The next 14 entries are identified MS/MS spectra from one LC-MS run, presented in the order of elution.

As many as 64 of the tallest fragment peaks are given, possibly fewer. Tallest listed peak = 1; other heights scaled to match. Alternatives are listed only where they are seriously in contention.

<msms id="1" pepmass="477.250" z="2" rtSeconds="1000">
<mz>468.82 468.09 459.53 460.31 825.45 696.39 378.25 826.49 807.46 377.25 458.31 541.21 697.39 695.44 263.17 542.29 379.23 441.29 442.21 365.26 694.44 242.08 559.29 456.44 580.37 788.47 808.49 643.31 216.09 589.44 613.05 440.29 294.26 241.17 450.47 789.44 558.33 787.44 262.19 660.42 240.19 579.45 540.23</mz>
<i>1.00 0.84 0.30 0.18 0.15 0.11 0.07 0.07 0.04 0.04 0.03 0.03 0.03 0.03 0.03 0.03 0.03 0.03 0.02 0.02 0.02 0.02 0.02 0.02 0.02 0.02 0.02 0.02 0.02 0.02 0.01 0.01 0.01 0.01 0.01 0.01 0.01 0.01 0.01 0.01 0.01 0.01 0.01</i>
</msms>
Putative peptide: KETTEAFK (prob. 99%)
Marked peaks:
y3 365.26
b4 460.31
p-H2O(2+) 468.09
y6 696.39
y6+i 697.39
y7 825.45
y7+i 826.49

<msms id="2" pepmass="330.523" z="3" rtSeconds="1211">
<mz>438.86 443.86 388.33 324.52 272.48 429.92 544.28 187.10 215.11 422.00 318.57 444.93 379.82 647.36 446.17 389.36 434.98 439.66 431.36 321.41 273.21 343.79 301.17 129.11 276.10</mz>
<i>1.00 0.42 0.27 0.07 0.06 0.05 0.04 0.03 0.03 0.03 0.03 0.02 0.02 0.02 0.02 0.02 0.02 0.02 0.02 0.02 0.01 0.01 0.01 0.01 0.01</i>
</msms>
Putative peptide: LTKEELEK (prob. 99%)
Marked peaks:
a2 187.10
b2 215.11
y6(2+) 388.33
y7-H2O(2+) 429.92
y7(2+) 438.86
y5 647.36

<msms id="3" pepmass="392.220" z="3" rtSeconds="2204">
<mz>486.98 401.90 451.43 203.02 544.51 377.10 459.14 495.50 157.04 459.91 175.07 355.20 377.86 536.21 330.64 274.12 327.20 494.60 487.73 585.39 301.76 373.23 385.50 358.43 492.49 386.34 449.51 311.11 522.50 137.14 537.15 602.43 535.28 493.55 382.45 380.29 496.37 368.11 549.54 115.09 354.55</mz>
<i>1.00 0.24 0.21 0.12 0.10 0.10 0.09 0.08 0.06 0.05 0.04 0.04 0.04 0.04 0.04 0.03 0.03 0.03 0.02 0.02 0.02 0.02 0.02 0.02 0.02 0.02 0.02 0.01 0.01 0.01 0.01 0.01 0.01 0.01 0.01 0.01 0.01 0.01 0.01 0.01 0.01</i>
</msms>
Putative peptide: SDAVSIGKLER (prob. 99%)
Marked peaks:
y1-H2O 157.04
b2 203.02
b3 274.12
b4-H2O 355.20
y7(2+) 401.90
y8(2+) 451.43
y9(2+) 486.98
y10(2+) 544.51

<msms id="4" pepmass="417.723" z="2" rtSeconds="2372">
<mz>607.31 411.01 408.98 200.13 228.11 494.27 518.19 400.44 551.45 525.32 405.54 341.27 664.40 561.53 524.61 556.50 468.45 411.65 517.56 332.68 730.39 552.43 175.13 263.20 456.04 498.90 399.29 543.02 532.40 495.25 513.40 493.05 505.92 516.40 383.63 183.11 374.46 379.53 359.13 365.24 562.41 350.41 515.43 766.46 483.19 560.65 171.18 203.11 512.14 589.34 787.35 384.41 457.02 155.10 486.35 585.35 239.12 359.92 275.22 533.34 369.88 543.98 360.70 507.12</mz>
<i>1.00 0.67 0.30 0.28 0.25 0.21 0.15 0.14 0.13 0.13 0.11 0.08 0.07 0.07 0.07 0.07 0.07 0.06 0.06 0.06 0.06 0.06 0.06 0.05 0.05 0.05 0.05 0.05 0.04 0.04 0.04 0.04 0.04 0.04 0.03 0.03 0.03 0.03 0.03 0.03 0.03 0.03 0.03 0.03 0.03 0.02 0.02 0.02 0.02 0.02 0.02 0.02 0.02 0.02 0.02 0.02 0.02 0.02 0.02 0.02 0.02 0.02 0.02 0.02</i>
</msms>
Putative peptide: NLLEMSK (prob. 98%)
Marked peaks:
a2 200.13
b2 228.11
b3 341.27
y3 365.24
p-H2O(2+) 408.98
y4 494.27
y4+i 495.25
y5-H2O 589.34
y5 607.31

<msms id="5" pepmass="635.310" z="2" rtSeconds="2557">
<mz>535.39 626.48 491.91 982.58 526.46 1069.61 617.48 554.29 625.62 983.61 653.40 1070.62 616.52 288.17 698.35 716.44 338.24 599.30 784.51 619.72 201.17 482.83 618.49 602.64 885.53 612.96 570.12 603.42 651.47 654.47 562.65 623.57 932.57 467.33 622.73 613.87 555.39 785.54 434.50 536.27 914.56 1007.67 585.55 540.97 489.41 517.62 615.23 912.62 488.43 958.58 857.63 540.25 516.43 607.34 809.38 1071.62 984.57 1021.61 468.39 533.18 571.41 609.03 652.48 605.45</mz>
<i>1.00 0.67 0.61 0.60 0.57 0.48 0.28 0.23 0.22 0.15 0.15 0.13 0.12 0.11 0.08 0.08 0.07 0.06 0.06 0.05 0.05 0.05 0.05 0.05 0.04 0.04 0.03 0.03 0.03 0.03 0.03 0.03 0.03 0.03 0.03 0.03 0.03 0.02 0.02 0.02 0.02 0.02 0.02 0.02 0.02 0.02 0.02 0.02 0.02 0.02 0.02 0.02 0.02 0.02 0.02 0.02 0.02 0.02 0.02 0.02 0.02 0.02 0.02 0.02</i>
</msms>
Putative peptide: SLSPTMVSEYR (prob. 99%)
Marked peaks:
b2 201.17
b3 288.17
y2 338.24
y3 467.33
y8(2+) 491.91
y9-H2O(2+) 526.46
y9(2+) 535.39
y4 554.29
y4+i 555.39
b6-H2O 599.30
b6 617.48
b6+i 618.49
p-H2O(2+) 626.48
y5 653.40
y5+i 654.47
b7-H2O 698.35
b7 716.44
y6 784.51
y7 885.53
b9-H2O 914.56
b9 932.57
y8 982.58
y8+i 983.61
y9 1069.61
y9+i 1070.62

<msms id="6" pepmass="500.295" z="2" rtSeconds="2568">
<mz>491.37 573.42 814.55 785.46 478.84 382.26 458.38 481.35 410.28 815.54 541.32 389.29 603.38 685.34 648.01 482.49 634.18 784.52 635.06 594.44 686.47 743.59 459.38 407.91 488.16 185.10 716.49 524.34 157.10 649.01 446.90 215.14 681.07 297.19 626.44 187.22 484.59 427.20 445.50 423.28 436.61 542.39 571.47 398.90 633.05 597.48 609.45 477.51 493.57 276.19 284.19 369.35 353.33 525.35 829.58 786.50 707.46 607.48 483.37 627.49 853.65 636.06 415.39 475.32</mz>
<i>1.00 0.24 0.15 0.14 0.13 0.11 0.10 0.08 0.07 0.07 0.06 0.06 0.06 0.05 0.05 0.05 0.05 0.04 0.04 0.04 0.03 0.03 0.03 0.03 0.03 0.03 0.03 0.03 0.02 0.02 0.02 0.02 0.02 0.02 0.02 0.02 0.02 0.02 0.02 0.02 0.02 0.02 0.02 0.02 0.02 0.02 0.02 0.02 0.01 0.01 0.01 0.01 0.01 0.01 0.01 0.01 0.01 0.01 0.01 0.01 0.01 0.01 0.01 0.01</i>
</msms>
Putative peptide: QGAGIAILEK (prob. 99%)
Marked peaks:
b4-NH3 297.19
y3 389.29
y8(2+) 407.91
b5-NH3 410.28
b6-NH3 481.35
p-H2O(2+) 491.37
y5 573.42
b7-NH3 594.44
y7 743.59
y8 814.55
y8+i 815.54

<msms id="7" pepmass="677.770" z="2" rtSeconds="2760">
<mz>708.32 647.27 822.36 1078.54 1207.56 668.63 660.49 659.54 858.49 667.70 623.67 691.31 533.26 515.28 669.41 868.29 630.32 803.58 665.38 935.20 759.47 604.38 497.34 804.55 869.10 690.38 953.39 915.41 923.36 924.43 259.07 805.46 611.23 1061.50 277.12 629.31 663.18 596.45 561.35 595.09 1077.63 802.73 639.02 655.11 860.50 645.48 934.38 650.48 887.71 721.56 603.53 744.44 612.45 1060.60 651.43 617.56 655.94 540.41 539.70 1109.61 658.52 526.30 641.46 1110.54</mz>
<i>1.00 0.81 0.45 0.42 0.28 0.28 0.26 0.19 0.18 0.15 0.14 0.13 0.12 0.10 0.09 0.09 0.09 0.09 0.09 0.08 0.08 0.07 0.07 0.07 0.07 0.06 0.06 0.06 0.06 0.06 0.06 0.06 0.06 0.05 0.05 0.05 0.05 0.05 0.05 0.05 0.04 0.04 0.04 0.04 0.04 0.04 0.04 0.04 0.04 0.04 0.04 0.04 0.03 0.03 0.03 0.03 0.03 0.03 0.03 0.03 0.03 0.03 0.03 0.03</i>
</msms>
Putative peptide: WQSMNPNGYEE (prob. 99%)
Marked peaks:
y2-H2O 259.07
y2 277.12
y4 497.34
b4-H2O 515.28
b4 533.26
y5 611.23
b5-H2O 629.31
b5-NH3 630.32
b5 647.27
p-H2O(2+) 668.63
y6-H2O 690.38
y6-NH3 691.31
y6 708.32
b6 744.44
y7 822.36
b7 858.49
b8 915.41
y8 953.39
b9-NH3 1061.50
b9 1078.54
b10 1207.56

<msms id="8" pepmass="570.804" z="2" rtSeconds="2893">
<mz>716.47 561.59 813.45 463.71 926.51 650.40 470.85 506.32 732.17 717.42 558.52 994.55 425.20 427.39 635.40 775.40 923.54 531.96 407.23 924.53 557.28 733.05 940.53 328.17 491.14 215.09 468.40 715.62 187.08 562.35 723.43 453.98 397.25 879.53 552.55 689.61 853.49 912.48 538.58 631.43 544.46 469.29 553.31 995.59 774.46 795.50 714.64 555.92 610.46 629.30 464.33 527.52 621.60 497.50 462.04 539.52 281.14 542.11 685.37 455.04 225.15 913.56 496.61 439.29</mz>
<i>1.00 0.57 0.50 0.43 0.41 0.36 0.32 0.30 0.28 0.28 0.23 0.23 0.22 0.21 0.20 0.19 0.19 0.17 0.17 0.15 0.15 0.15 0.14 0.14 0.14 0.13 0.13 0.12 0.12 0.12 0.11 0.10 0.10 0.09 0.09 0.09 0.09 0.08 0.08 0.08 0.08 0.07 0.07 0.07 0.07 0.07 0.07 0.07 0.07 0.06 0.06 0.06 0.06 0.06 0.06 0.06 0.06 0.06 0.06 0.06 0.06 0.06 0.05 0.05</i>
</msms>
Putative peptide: SLSHPLPFDK (prob. 99%)
Marked peaks:
a4 397.25
b4-H2O 407.23
b4 425.20
y7(2+) 427.39
y8(2+) 470.85
y4 506.32
y9(2+) 527.52
p-H2O(2+) 561.59
b6 635.40
y6 716.47
y6+i 717.42
y7 853.49
b8 879.53
y8-NH3 923.54
y8 940.53
b9 994.55
b9+i 995.59

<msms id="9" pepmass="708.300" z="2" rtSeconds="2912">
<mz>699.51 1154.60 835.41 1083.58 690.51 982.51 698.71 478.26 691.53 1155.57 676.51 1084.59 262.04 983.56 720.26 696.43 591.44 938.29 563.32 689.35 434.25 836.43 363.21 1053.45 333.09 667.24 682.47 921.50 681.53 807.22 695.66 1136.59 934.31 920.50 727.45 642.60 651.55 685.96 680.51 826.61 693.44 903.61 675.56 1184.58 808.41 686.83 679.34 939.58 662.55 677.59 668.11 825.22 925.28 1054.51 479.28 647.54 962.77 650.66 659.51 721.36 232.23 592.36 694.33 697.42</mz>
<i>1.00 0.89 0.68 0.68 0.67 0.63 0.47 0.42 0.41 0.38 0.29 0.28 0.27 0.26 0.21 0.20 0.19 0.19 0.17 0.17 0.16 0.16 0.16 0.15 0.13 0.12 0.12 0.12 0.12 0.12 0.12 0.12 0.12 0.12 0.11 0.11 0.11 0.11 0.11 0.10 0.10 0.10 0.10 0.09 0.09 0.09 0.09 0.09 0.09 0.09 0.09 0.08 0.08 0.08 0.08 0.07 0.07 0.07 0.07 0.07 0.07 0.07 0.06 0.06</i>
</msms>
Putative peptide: NM[+15.9949]ATFDEIDMGR (prob. 99%)
Marked peaks:
y2 232.23
b2 262.04
b3 333.09
y3 363.21
b4 434.25
y4 478.26
y4+i 479.28
b5-H2O 563.32
y5 591.44
y5+i 592.36
y11(2+) 651.55
b6-NH3 679.34
b6 696.43
b6+i 697.42
p-H2O(2+) 699.51
y6 720.26
y6+i 721.36
b7 825.22
y7 835.41
y7+i 836.43
b8-H2O 920.50
b8-NH3 921.50
b8 938.29
y8 982.51
y8+i 983.56
b9 1053.45
b9+i 1054.51
y9 1083.58
y9+i 1084.59
y10-H2O 1136.59
y10 1154.60
y10+i 1155.57
b10 1184.58

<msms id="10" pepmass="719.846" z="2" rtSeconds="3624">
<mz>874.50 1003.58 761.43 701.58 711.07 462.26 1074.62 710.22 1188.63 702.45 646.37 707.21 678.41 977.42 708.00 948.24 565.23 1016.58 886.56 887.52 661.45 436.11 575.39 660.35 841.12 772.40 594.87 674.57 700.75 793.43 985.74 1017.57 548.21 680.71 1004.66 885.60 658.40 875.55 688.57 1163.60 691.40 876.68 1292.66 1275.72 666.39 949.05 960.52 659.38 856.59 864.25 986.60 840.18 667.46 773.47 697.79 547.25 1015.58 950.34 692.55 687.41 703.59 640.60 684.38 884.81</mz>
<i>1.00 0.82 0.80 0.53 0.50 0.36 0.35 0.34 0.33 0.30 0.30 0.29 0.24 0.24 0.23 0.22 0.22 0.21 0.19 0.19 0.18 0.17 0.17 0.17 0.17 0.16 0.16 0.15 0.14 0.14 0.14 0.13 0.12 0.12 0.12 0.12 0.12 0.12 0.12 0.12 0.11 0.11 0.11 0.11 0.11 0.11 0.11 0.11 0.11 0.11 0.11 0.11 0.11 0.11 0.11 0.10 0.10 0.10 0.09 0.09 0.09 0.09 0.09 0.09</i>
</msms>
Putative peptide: YSNAEIDALWEK (prob. 99%)
Marked peaks:
b4 436.11
y3 462.26
b5-H2O 547.25
b5-NH3 548.21
b5 565.23
y4 575.39
y10(2+) 594.87
y5 646.37
b6-H2O 660.35
b6 678.41
p-H2O(2+) 711.07
y6 761.43
b7 793.43
y7 874.50
y7+i 875.55
b9 977.42
y8 1003.58
y8+i 1004.66
y9 1074.62
b10 1163.60
y10 1188.63
y11 1275.72
b11 1292.66

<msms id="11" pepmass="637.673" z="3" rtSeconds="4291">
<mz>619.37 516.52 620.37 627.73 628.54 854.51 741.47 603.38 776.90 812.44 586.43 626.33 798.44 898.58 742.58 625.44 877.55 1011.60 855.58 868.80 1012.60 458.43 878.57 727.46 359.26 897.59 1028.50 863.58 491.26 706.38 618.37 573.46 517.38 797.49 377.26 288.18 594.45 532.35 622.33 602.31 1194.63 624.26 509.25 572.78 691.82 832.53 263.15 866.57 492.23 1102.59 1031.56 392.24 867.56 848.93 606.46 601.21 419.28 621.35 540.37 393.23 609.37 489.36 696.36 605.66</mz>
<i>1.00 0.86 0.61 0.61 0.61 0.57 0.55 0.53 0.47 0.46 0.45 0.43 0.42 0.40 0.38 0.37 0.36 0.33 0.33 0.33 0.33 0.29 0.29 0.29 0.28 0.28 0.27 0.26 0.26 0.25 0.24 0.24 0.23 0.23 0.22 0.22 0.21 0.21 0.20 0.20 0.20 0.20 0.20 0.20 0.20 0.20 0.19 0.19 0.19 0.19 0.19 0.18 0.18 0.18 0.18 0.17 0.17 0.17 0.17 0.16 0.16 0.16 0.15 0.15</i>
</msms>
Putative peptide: LTTVYQPLYDMGAVAIR (prob. 90%)
Marked peaks:
y2 288.18
y3 359.26
y4 458.43
b9(2+) 540.37
y6 586.43
y11(2+) 603.38
b12(2+) 691.82
b6 706.38
b13(2+) 727.46
b14(2+) 776.90
y14(2+) 798.44
b15(2+) 812.44
y8 832.53
y15(2+) 848.93
b16(2+) 868.80
b10 1194.63

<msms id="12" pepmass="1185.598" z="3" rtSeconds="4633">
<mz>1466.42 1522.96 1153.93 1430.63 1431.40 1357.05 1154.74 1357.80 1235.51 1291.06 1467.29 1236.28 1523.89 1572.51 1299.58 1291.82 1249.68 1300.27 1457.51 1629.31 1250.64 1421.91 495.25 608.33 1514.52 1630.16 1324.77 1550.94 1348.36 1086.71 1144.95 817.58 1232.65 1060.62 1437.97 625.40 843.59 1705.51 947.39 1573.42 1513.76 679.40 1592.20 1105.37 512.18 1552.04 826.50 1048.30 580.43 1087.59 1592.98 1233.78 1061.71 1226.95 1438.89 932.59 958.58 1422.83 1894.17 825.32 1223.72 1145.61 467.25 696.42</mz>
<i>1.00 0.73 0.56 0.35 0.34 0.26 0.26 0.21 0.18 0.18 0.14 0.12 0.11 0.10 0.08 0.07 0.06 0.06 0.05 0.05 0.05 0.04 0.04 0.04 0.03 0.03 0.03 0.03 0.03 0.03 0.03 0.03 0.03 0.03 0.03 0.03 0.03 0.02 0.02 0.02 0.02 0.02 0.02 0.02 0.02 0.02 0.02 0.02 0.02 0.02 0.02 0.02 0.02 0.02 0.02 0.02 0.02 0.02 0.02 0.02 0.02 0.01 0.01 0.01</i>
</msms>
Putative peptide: GLGANVIAFDQYPNSDLNDILTYKDSLEDLLK (prob. 99%)
Marked peaks:
b6-NH3 495.25
b6 512.18
b7-NH3 608.33
b7 625.40
b8-NH3 679.40
b8 696.42
y7 817.58
b9 843.59
y16(2+) 947.39
y9 1060.62
y9+i 1061.71
b11 1086.71
b11+i 1087.59
y19(2+) 1105.37
y20(2+) 1153.93
b12-NH3 1232.65
b12-NH3+i 1233.78
y21(2+) 1235.51
b12 1249.68
b12+i 1250.64
y22-NH3(2+) 1291.06
y11 1324.77
y23(2+) 1357.05
y24(2+) 1430.63
y12 1437.97
y12+i 1438.89
y13 1550.94
y13+i 1552.04

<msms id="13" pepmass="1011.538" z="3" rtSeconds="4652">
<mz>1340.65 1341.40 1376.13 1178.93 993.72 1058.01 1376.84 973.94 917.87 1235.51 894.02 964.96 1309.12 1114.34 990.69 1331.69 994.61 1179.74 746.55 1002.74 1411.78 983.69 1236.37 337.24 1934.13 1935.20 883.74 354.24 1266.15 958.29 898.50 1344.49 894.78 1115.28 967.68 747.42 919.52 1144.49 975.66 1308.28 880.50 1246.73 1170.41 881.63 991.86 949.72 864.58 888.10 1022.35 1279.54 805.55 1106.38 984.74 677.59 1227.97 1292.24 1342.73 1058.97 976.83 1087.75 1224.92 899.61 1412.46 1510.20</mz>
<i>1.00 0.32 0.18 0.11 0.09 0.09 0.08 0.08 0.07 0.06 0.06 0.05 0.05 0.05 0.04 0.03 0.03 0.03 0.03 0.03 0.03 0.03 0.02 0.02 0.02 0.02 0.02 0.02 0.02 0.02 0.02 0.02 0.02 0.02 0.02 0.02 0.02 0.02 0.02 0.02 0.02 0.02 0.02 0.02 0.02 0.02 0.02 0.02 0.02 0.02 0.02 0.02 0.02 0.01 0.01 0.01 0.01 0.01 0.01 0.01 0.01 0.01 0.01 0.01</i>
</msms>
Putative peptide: NPAAPILEIADYGVVGDLHEIVPM[+15.9949]LIEK (prob. 99%)
Marked peaks:
b4-NH3 337.24
b4 354.24
y6 746.55
y24(3+) 894.02
b10 990.69
b10+i 991.86
y19(2+) 1058.01
y20(2+) 1114.34
y21(2+) 1178.93
y22(2+) 1235.51
b24(2+) 1266.15
y24(2+) 1340.65
y25(2+) 1376.13

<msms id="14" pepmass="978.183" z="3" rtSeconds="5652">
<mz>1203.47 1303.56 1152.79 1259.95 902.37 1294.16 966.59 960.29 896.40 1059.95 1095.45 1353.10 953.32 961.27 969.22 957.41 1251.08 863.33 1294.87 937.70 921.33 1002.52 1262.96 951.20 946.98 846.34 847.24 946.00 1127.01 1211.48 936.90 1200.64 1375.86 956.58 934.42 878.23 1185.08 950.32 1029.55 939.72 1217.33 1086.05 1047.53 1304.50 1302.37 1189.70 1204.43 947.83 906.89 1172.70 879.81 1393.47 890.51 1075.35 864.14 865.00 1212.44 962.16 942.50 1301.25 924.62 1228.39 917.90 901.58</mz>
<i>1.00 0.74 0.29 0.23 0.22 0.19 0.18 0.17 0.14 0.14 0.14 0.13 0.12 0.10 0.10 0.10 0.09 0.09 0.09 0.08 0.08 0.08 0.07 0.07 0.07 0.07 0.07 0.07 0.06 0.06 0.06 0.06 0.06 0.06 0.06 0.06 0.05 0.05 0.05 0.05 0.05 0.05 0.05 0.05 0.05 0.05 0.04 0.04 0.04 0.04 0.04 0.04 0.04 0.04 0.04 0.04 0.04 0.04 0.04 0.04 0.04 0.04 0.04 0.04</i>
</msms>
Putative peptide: DLVSLTDANVIVSGGLGLGGPEGFEM[+15.9949]LKK (prob. 90%)
Marked peaks:
b18(2+) or y26-H2O(3+) 863.33
y18(2+) or y27-H2O(3+) 896.40
y27(3+) 902.37
y19(2+) 953.32
y21(2+) 1059.95
y22(2+) 1095.45
y23(2+) 1152.79
y24(2+) 1203.47
y25(2+) 1259.95
y26-H2O(2+) 1294.16
y26(2+) 1303.56
y27(2+) 1353.10

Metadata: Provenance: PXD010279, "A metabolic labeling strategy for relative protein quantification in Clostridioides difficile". This sample is of Clostridioides difficile 630 origin. Conditions of this sample: strain: 630Δerm; material: cells; extract: cytosolic protein fraction; medium: brain heart infusion (BHI) complex medium; time: late exponential phase; internal standard: 15N-labelled cells grown on 15N-CDCM. Protease for the digest: trypsin. Fragmentation was carried out by CID, with LTQ Orbitrap Velos as the instrument. Fragment masses are of low resolution, good to about 0.5 m/z.